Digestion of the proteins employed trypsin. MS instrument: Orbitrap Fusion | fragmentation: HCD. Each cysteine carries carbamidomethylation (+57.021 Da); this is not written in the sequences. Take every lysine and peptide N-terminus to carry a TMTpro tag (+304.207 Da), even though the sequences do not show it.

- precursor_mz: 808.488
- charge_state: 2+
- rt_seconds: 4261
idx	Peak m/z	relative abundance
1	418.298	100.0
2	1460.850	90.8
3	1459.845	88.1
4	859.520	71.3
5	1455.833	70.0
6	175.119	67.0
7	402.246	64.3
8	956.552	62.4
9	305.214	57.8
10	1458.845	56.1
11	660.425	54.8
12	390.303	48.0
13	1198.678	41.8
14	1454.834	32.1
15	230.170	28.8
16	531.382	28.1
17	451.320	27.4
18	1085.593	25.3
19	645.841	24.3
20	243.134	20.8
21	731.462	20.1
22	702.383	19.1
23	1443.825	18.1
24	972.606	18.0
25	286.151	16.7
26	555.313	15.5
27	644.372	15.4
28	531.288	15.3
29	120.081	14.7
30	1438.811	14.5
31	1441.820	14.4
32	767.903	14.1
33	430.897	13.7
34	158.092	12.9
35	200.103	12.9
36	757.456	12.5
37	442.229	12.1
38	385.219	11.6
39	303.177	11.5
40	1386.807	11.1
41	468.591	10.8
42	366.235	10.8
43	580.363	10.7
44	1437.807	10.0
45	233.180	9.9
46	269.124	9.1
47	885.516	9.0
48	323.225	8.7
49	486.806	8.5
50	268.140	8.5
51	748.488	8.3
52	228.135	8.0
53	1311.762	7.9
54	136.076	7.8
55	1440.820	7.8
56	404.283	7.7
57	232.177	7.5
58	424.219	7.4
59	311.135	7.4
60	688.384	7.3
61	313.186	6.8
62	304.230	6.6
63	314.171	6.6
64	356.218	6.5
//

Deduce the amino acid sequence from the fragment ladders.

The 2+ precursor ion, m/z 808.488, has neutral mass 1614.961 Da.

Reading from the C-terminal end, the y series starts at water plus a proton (19.018):
y1 175.119: +156.101 = R
y2 303.177: +128.058 = Q
y3 402.246: +99.069 = V
y4 531.288: +129.042 = E
y5 644.372: +113.084 = L/I
y6 757.456: +113.084 = L/I
y7 885.516: +128.060 = Q
y8 956.552: +71.036 = A
y9 1085.593: +129.041 = E
y10 1198.678: +113.085 = L/I
Final y -> MH+: 417.29 = L/I with the terminal +304.21

Stepping through the b ions from the N-terminus, beginning from a proton (1.007):
b1 418.298: +417.291 = L/I with the terminal +304.21
b2 531.382: +113.084 = L/I
b3 660.425: +129.043 = E
b4 731.462: +71.037 = A
b5 859.520: +128.058 = Q
b6 972.606: +113.086 = L/I

matched_peptide = LLEAQILEVQR; calculated_mass = 1614.963 Da. Telling L from I takes more than these masses.

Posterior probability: 99%
Assigned peaks:
158.092 y1-NH3
175.119 y1
200.103 int. AQ
228.135 int. VQ
243.134 int. LE
286.151 y2-NH3
303.177 y2
305.214 cleaved tag
313.186 int. AQI
314.171 int. LEA
356.218 int. ILE
385.219 y3-NH3
390.303 a1
402.246 y3
418.298 b1
442.229 int. LEAQ
531.288 y4
531.382 b2
644.372 y5
660.425 b3
731.462 b4
757.456 y6
859.520 b5
885.516 y7
956.552 y8
972.606 b6
1085.593 y9
1198.678 y10